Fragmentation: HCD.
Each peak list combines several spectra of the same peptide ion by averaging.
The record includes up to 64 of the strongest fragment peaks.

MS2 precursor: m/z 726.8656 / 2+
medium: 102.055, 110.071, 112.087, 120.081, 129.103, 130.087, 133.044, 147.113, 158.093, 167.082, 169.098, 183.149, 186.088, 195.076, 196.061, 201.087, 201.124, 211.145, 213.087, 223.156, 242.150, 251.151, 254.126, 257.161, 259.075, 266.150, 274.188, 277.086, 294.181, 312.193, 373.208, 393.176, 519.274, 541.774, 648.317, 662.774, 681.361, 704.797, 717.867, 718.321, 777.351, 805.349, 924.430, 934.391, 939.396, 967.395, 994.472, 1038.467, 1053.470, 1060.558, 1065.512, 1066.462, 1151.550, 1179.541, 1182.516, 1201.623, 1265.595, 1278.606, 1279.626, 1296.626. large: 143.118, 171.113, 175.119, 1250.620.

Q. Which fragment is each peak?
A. 112.09 immonium R-NH3, 133.04 immonium C(cam), 143.12 a2, 158.09 y1-NH3, 171.11 b2, 175.12 y1, 242.15 b3, 257.16 y2-NH3, 274.19 y2, 393.18 b4, 717.87 p-H2O++, 939.40 a10, 967.40 b10, 1038.47 a11, 1060.56 y10, 1066.46 b11, 1151.55 a12, 1179.54 b12, 1250.62 a13, 1265.60 y12-NH3, 1278.61 b13, 1279.63 b13 M+1

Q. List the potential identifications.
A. AVAEAC(+57.02)GSQAVIVR, carrying a sodium ion in place of a proton (+21.982 Da) at an undetermined site [very high, 99%]

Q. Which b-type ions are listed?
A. b2, b3, b4, b10, b11, b12 and b13.

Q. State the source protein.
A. Phosphoenolpyruvate-protein phosphotransferase (ptsI, P08839), residues 319 to 332.

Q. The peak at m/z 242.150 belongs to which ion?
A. That peak, m/z 242.150, is b3: the first 3 residues (AVA), charge 1+.